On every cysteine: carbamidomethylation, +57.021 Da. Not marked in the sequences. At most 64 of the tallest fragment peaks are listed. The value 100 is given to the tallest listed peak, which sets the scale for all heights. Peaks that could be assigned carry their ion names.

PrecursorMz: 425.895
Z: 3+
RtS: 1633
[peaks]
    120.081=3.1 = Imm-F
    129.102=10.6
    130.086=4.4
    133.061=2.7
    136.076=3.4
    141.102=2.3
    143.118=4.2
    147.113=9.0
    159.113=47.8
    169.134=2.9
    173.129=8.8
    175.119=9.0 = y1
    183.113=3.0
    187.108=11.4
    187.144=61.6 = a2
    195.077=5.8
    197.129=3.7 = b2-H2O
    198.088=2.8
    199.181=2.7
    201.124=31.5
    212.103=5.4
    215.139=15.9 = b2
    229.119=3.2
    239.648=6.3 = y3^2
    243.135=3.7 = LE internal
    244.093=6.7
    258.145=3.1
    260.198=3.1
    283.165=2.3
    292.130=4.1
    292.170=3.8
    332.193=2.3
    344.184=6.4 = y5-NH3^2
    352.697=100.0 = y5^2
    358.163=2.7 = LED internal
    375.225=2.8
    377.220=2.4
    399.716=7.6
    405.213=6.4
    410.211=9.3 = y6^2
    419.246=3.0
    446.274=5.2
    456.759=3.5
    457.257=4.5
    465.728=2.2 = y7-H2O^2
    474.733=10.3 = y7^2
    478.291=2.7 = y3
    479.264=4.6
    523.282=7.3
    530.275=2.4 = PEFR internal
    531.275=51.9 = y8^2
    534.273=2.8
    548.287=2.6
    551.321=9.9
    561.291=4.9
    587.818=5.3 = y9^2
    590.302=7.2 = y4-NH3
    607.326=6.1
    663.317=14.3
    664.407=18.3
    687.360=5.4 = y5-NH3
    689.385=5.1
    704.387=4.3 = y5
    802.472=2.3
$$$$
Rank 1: TLLEDPEFRR
P(correct): 99%
Mods: none
Elemental formula: C56H90N16O18
Monoisotopic mass: 1274.6619 Da
Share of listed intensity explained: 51%
Bond coverage: 7 of 9
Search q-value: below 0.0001
Measured neutral mass: 1274.663 Da
Another precursor seems to contribute: DLDQLKADVEK, charge 3, m/z 425.23; its peaks: y1 147.113, b2 229.119, y3 375.225, y5 561.291, y6 689.385, y7 802.472

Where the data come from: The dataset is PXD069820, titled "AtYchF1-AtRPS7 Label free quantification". The specimen is from Arabidopsis thaliana. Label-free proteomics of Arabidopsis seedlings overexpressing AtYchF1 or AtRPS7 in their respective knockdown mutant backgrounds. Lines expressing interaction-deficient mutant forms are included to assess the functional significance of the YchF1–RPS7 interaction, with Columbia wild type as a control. Protein cleavage by trypsin. The spectra come from Orbitrap Fusion Lumos, and fragmentation was by HCD.